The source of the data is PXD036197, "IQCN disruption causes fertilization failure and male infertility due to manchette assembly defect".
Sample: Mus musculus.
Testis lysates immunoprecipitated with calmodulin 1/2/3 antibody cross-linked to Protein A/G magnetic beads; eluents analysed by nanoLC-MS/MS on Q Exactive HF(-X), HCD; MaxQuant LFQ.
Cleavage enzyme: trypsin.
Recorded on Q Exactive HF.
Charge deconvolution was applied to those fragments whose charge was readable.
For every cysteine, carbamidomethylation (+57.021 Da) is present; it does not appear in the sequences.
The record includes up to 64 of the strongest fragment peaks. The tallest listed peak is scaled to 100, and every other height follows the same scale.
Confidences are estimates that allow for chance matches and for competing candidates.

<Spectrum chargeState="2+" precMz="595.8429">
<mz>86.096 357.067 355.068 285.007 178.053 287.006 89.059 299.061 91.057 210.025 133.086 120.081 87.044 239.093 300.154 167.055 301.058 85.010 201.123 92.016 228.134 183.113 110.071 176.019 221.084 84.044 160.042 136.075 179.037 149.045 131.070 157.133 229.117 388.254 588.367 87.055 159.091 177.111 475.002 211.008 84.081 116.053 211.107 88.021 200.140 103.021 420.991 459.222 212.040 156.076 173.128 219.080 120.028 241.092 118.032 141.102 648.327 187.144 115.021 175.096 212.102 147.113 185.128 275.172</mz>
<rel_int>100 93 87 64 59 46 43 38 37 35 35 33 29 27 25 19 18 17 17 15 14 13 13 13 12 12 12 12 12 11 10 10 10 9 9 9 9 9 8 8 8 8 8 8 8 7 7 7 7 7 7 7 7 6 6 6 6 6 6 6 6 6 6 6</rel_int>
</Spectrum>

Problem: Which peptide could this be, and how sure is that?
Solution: LNEFVTVLQK
Estimated confidence: 98%

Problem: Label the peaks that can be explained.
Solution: 84.04 [imm(E-H2O)]; 84.08 [imm(K-NH3)]; 86.10 [imm(L/I)]; 87.06 [imm(N)]; 120.08 [imm(F)]; 147.11 [y1]; 200.14 [a2]; 211.11 [b2-NH3]; 228.13 [b2]; 275.17 [y2]; 388.25 [y3]; 588.37 [y5]

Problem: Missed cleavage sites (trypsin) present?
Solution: No missed sites.

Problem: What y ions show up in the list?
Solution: y1, y2, y3 and y5.

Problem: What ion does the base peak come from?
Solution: The peak at m/z 86.096 is the ion imm(L/I), which here means the immonium ion of leucine or isoleucine.

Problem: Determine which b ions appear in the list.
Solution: b2.